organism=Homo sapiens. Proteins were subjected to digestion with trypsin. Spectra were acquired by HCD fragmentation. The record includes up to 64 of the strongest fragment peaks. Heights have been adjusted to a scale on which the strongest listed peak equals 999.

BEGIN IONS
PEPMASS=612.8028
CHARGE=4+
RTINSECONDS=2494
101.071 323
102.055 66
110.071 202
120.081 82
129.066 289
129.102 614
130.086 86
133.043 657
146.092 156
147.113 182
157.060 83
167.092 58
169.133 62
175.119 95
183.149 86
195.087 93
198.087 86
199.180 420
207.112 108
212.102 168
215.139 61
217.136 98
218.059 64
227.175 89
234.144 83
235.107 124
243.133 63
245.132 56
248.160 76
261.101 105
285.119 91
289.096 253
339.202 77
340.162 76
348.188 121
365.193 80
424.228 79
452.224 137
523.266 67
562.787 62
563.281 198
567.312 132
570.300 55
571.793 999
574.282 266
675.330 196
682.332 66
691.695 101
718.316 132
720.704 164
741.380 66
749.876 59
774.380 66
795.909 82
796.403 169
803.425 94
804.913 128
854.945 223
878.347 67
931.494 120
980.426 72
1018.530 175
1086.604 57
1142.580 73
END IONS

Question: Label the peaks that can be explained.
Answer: a2 101.071, Imm-E 102.055, Imm-H 110.071, b2 129.066, y1-H2O 129.102, y1-NH3 130.086, Imm-C(cam) 133.043, y1 147.113, GH-CO internal 167.092, GH internal 195.087, PN internal 212.102, GC(cam) internal 218.059, y2 234.144, a3 261.101, b3 289.096, PIQ internal 339.202, PNQ internal 340.162, y3 348.188, GLGH internal 365.193, y9(2+) 523.266, y10-H2O(2+) 562.787, y10-NH3(2+) 563.281, PIQLD internal 567.312, y15(3+) 570.300, y10(2+) 571.793, y5 574.282, y6 675.330, y19(3+) 691.695, y20(3+) 720.704, y13(2+) 749.876, y7 803.425, y15(2+) 854.945, y10 1142.580

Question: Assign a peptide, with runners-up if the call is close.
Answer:
- AGC(cam)SGLGHPIQLDPNQKTPENSK (prob. 99%)